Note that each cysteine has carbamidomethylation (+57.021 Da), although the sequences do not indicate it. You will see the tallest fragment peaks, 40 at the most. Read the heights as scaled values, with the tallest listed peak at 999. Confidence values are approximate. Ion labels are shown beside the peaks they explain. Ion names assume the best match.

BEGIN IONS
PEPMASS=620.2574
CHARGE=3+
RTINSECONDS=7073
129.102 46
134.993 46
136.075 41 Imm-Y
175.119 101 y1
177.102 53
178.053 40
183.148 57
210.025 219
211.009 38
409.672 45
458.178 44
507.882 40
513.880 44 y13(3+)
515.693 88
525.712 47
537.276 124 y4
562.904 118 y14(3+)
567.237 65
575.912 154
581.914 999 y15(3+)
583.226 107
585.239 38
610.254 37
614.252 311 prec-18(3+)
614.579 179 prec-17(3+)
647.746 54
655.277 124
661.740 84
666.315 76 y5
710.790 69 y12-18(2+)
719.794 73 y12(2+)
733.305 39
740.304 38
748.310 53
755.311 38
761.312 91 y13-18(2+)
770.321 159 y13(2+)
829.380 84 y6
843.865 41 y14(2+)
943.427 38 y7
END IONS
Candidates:
1. DGFTEGSLANYEAQYR, carrying a calcium ion in place of two protons (+37.947 Da) at an undetermined site | probable

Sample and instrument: Species in the dataset: Leishmania tarentolae and Trypanosoma cruzi cruzi. The proteins were cleaved with trypsin. Analysis was carried out on Q Exactive.